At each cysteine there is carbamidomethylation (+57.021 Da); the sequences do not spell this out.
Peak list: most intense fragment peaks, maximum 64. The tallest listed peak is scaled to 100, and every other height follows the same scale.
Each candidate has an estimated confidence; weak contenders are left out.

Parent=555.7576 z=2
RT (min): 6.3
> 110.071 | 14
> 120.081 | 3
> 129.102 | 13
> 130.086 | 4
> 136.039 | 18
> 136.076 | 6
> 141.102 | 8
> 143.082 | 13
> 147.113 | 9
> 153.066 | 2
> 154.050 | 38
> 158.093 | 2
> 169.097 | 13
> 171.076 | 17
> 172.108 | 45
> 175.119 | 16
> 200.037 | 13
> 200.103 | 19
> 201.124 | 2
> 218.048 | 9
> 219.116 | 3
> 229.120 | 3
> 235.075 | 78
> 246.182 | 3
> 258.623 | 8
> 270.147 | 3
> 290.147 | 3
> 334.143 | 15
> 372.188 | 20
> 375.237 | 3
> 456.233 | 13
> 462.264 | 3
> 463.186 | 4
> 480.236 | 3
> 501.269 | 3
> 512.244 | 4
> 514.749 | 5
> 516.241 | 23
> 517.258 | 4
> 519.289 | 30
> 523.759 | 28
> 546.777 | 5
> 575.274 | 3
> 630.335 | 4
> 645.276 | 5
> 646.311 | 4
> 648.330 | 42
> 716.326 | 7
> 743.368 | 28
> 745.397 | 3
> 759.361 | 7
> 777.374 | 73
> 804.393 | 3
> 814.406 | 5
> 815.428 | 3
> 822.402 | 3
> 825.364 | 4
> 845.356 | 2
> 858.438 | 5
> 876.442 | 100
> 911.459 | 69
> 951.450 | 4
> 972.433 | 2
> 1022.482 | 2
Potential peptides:
#1 SM[Oxidation]VEEGSSLR	99%
Elemental formula: C43H75N13O19S
Error: -1.5 ppm
Intensity explained: 48%
Neutral mass: 1109.501 Da
Ions assigned: y1-17 (158.093) | b2-64 (171.076) | y1 (175.119) | int. SL (201.124) | int. VE (229.120) | b2 (235.075) | b3-64 (270.147) | b3 (334.143) | y3 (375.237) | y4 (462.264) | b4 (463.186) | y9(2+) (512.244) | y5 (519.289) | parent-64(2+) (523.759) | y6 (648.330) | y7-18 (759.361) | y7 (777.374) | y8-18 (858.438) | y8 (876.442)

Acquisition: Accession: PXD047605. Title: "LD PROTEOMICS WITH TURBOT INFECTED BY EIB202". The biological source of the sample is Scophthalmus maximus. The enzyme used for digestion was trypsin. Instrument and fragmentation method: Q Exactive HF, HCD.